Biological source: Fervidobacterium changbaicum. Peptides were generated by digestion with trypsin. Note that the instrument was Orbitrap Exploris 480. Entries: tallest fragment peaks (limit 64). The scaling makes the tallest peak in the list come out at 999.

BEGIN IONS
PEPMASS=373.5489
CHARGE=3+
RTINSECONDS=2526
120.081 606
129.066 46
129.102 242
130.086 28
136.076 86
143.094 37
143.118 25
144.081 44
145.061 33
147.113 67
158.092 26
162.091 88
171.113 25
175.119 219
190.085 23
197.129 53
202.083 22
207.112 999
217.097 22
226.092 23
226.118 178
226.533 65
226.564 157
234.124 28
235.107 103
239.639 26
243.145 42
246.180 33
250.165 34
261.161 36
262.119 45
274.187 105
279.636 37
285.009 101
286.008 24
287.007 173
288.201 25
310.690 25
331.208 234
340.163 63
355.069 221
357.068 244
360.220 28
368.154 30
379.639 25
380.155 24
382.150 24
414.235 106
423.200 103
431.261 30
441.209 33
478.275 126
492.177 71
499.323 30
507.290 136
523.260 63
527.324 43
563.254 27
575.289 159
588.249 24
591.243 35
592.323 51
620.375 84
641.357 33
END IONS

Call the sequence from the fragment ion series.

A neutral mass of 1117.625 Da follows from the precursor at m/z 373.5489 with charge 3+.

y fragments, read from the C-terminus, starting with one water and one proton (19.018):
y1 175.119: +156.101 = R
y2 274.187: +99.068 = V
y3 331.208: +57.021 = G
y4 478.275: +147.067 = F
y5 592.323: +114.048 = N
Final y -> MH+: 526.31 = an unresolved gap

Here is the b series, read from the N-terminus and starting from a proton (1.007):
b 414.235: +413.228 = an unresolved gap
b 527.324: +113.089 = L/I
b 641.357: +114.033 = N

Result: [413.228 Da]LNFGVR, incomplete where a mass is shown. Any L could be I.

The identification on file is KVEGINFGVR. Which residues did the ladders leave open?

KVEG accounts for the 413.228 gap (calc. 413.227).
The peptide's calculated mass is 1117.624 Da.

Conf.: 99%
Peak assignments: y1 +R 175.119 | y2 +V 274.187 | y3 +G 331.208 | y4 +F 478.275 | y4^2+ 239.639 | y5 +N 592.323 | b4 414.235 | b5 +I 527.324 | b6 +N 641.357 | y1-NH3 158.092 | y5-NH3 575.289 | a5 499.323 | imm. F 120.081